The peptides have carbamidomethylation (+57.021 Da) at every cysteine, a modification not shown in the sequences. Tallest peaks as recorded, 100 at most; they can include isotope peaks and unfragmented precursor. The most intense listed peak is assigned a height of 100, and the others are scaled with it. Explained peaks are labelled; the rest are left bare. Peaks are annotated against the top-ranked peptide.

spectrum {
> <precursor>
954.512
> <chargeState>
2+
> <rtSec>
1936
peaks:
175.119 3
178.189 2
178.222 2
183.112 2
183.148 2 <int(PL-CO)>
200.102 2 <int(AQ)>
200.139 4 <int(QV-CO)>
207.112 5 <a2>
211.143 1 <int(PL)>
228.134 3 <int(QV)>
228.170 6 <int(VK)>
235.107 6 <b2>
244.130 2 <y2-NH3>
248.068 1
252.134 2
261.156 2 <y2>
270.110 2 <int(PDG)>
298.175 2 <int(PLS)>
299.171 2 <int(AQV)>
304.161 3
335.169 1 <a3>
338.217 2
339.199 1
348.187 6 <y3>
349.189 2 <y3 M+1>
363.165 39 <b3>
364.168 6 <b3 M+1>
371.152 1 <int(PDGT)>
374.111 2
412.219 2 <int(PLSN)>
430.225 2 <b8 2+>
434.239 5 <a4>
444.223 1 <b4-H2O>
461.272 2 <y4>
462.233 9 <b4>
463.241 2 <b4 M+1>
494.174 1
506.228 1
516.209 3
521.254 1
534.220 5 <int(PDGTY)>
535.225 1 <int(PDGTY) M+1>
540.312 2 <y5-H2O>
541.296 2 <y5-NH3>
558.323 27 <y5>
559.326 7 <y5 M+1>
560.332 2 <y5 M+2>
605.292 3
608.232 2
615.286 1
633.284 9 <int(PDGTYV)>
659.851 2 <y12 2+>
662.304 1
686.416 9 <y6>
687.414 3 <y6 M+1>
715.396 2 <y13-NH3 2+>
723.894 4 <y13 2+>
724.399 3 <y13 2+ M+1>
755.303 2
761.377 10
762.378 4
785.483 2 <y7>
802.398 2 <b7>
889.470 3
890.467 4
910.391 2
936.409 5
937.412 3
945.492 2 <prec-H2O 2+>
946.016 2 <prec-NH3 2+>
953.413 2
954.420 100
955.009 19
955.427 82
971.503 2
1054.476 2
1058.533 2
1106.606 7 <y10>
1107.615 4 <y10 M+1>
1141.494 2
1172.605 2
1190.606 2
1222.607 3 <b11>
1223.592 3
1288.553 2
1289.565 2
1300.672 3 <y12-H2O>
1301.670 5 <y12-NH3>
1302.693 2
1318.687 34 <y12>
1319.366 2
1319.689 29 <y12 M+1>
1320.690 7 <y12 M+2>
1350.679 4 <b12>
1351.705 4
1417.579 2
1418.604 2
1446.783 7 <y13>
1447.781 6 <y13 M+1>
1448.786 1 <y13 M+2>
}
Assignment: YAQVKPDGTYVKPLSNK
How sure: near certain
Modifications: none | Chemical formula: C87H138N22O26 | Calculated monoisotopic mass: 1907.0153 Da | Backbone bonds with an ion: 12 of 16 | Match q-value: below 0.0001 | Neutral mass: 1907.009 Da | Order taken from the database: Y1-A2, P6-D7, T9-Y10, N16-K17
Likely interfering peptide: SCSGVEFSTSGSSNTDTGK (2+), giving b2 248.068, y5 521.254, y10 953.413, y12 1141.494, y13 1288.553

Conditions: This sample is of Homo sapiens origin. enzyme=trypsin. Analysis was carried out on Orbitrap Fusion Lumos.